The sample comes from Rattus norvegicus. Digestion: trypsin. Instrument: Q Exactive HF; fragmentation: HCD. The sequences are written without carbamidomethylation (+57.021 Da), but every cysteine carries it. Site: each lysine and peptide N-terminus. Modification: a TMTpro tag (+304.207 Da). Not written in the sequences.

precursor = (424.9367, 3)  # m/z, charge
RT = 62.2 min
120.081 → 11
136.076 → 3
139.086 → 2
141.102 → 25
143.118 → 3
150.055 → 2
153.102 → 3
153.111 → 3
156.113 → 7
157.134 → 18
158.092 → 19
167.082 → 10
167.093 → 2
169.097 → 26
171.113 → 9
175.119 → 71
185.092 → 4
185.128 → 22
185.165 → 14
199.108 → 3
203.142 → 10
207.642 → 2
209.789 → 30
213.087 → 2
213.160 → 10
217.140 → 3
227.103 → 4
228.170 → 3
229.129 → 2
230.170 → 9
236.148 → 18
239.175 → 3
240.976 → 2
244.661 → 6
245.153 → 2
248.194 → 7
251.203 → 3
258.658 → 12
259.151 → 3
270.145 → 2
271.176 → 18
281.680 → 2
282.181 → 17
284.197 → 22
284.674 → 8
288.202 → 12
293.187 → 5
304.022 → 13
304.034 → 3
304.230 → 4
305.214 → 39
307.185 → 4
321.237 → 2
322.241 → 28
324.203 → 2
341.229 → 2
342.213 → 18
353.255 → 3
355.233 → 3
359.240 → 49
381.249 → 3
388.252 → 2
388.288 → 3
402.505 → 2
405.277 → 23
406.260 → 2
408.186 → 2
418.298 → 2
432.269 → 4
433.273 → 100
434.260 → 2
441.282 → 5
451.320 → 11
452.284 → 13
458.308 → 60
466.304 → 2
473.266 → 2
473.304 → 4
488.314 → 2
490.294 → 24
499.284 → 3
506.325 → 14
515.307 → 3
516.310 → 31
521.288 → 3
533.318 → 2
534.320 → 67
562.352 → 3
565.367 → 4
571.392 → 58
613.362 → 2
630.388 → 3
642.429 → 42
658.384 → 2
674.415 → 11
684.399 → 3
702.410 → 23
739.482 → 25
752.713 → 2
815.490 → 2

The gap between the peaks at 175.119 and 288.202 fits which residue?
The gap equals 113.083 and corresponds to leucine or isoleucine (L/I), which has a residue mass of 113.084.

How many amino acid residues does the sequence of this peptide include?
A total of 9 residues.

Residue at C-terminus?
Arginine, R.

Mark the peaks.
{"175.119": "y1+", "288.202": "y2+", "359.240": "y3+", "458.308": "y4+", "571.392": "y5+", "642.429": "y6+", "739.482": "y7+", "433.273": "b1+", "534.320": "b2+", "702.410": "b4+", "815.490": "b5+", "158.092": "y1-NH3+", "271.176": "y2-NH3+", "341.229": "y3-H2O+", "342.213": "y3-NH3+", "441.282": "y4-NH3+", "516.310": "b2-H2O+", "613.362": "b3-H2O+", "684.399": "b4-H2O+", "405.277": "a1+", "506.325": "a2+", "674.415": "a4+", "141.102": "internal-PA-CO", "143.118": "internal-VA-CO", "157.134": "internal-AL-CO", "169.097": "internal-PA", "171.113": "internal-VA", "185.128": "internal-AL", "185.165": "internal-LV-CO", "199.108": "internal-TP", "213.160": "internal-LV", "270.145": "internal-TPA", "282.181": "internal-PAL", "284.197": "internal-ALV", "355.233": "internal-ALVA", "381.249": "internal-PALV", "452.284": "internal-PALVA", "565.367": "internal-PALVAL", "305.214": "whole tag"}

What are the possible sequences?
QTPALVALR, 0.99

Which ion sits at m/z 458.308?
For m/z 458.308, the assignment is y4+: the last 4 residues (VALR), charge 1+.

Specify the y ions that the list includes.
y1, y2, y3, y4, y5, y6 and y7.